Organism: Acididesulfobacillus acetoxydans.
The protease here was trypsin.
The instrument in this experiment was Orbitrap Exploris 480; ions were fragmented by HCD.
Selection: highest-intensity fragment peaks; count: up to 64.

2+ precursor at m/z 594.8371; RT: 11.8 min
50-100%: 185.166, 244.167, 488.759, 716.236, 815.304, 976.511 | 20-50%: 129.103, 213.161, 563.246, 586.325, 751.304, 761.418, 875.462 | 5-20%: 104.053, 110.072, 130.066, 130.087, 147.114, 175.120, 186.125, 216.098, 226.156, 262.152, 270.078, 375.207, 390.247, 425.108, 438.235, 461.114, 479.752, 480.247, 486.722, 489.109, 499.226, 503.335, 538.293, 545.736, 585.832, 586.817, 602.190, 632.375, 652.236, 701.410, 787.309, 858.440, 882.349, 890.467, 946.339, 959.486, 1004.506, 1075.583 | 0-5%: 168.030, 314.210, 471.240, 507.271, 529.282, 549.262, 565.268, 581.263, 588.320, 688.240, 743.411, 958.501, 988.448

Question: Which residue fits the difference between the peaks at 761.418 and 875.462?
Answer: A gap of 114.044 fits asparagine (N), residue mass 114.043.

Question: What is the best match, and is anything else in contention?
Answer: LVTNEELKSR [near certain, 99%]

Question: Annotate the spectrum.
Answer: y8 976.511, a2 185.166, y8²⁺ 488.759, y6 761.418, b2 213.161, y7 875.462, prec-NH3²⁺ 586.325, y5 632.375, y9²⁺ 538.293, y8-NH3 959.486, y4 503.335, y7²⁺ 438.235, prec-H2O²⁺ 585.832, y2 262.152, y1 175.120, y8-NH3²⁺ 480.247, y3 390.247, y8-H2O²⁺ 479.752, int TN 216.098, y7-NH3 858.440, y9 1075.583, b3 314.210, y8-H2O 958.501, y6-H2O 743.411

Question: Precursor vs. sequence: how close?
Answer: Computed m/z 594.8328, giving +7.3 ppm error.

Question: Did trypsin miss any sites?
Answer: 1: after K8.

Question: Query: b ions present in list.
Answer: b2 and b3.

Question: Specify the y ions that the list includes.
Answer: y1, y2, y3, y4, y5, y6, y7, y8 and y9.